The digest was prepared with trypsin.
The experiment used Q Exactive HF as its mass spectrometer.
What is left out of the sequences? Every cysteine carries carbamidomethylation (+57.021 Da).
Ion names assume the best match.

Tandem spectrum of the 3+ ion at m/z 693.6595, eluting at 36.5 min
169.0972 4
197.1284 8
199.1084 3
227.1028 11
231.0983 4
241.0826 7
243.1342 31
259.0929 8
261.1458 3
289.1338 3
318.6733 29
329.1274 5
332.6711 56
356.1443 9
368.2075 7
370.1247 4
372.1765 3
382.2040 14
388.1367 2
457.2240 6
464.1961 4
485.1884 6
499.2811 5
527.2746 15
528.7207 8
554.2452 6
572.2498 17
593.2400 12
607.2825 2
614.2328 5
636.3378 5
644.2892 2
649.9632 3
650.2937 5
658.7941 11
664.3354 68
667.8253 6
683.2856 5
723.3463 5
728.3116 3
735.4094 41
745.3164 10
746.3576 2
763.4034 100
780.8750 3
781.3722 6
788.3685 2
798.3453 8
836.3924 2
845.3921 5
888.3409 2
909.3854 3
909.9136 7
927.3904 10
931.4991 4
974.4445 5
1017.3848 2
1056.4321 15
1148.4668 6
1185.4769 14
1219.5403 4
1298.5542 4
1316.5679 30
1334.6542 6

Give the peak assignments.
169.10: int. PA, 197.13: int. VP, 199.11: int. PE-CO, 227.10: int. PE, 231.10: int. EE-CO, 241.08: int. EE-H2O, 243.13: y2-H2O, 259.09: int. EE, 261.15: y2, 289.13: int. CK, 329.13: int. PAC, 332.67: b5²⁺, 356.14: int. PEE, 370.12: int. EEE-H2O, 372.18: y3-H2O, 382.20: b6²⁺, 388.14: int. EEE, 457.22: int. PACK, 485.19: int. PEEE, 499.28: a4, 527.27: b4, 572.25: int. PACKD, 614.23: int. PEEEE, 636.34: a5, 658.79: y11²⁺, 664.34: b5, 667.83: b11²⁺, 735.41: a6, 745.32: y6, 763.40: b6, 780.88: b13²⁺, 781.37: b13²⁺ iso1, 836.39: b14-H2O²⁺, 845.39: b14²⁺, 909.91: b15²⁺, 931.50: b8, 974.44: b16²⁺, 1148.47: y9, 1298.55: y11-H2O, 1316.57: y11, 1334.65: b11

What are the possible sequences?
RPCLHVPACKDPEEEEL
Assignment confidence: almost certain, 99%

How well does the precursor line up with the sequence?
Calculation gives m/z 693.6593, hence an error of +0.3 ppm.

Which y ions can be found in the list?
y2, y6, y9 and y11.

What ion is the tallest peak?
m/z 763.4034 is due to b6, that is, the first 6 residues (RPCLHV), charge 1+.